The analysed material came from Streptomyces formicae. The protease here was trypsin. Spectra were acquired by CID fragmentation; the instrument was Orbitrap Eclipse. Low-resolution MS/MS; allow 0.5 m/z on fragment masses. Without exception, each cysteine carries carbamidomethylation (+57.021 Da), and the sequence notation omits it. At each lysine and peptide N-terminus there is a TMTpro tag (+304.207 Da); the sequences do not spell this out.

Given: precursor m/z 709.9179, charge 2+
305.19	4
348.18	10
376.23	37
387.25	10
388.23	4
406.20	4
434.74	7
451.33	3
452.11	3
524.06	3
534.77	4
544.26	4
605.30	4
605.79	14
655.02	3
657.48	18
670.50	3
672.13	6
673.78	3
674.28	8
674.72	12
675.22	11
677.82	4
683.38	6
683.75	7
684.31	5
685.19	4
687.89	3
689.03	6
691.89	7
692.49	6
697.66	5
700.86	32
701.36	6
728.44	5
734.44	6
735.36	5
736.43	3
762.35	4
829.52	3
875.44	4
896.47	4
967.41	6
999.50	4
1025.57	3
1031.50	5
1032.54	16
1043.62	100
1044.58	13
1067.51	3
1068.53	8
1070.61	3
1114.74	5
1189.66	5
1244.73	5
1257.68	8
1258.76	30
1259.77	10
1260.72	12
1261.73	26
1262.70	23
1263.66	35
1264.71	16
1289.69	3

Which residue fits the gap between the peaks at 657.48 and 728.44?
Gap of 70.96 observed, consistent with residue mass 71.04 for alanine (A).

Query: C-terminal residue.
Arginine (R)

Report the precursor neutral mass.
1417.821 Da, where the mass equals 2 times (m/z − 1.00728).

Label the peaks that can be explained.
762.35 is y8 | 875.44 is y9 | 1043.62 is y11 | 376.23 is b1 | 544.26 is b3 | 657.48 is b4 | 728.44 is b5 | 829.52 is b6 | 999.50 is b8 | 1070.61 is b9 | 1244.73 is b11 | 674.28 is y7-NH3 | 1025.57 is y11-H2O | 348.18 is a1 | 700.86 is parent-H2O++ | 1044.58 is y11 isotope

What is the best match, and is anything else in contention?
APAIATGLASSR (confidence 99%)

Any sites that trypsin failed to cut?
None.